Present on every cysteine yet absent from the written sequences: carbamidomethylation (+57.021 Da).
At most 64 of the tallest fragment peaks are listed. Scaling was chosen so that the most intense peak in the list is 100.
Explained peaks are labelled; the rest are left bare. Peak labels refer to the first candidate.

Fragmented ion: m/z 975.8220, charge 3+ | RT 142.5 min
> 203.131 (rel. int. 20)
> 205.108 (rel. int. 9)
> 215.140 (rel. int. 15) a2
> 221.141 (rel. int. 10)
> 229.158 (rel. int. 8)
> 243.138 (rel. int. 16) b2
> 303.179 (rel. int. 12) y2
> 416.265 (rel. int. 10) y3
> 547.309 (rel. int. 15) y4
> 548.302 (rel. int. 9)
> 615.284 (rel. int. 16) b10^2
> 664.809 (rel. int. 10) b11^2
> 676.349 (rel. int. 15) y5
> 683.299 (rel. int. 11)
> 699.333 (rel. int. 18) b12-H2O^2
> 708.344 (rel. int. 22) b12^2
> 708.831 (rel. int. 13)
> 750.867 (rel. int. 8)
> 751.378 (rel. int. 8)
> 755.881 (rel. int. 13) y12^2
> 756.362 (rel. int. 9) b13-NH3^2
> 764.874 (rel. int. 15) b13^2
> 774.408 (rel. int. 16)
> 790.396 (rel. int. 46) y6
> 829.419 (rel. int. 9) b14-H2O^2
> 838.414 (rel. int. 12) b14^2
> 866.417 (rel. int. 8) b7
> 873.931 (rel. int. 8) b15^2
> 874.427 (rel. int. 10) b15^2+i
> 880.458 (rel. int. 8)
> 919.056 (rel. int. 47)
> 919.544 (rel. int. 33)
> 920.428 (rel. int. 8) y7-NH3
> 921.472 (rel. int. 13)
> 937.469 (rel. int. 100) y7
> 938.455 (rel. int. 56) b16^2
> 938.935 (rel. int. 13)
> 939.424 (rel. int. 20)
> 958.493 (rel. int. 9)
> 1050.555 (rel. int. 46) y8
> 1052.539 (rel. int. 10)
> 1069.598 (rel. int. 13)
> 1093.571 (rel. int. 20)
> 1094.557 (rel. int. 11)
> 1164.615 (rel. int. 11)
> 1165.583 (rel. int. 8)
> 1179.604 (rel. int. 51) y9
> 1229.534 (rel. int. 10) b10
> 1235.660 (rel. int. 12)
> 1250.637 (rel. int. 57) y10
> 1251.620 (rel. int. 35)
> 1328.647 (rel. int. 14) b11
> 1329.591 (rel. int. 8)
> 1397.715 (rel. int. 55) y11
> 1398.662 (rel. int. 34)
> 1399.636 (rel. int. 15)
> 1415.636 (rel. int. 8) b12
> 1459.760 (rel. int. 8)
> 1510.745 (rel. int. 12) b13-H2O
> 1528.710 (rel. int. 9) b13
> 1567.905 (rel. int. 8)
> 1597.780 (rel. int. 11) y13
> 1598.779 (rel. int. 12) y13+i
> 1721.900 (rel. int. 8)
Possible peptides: {"LEDNKEHSFEVSLFAELFNEMLQR": "almost certain, 99%"}
Calculated monoisotopic mass: 2924.4015 Da
Explained intensity: 62%
Bonds covered: 15 of 23
Organism: Homo sapiens
Precursor neutral mass: 2924.444 Da
Residues whose order the peaks leave open: L1-E2, D3-H7, S8-E10, Q23-R24

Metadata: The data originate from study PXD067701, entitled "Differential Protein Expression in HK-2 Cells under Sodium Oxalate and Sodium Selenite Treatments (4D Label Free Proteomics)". Species sampled: Homo sapiens. Recorded for this sample: strain: HK-2; material: cells. Proteins were cut into peptides with trypsin. Spectra were acquired by HCD fragmentation; the instrument was Q Exactive.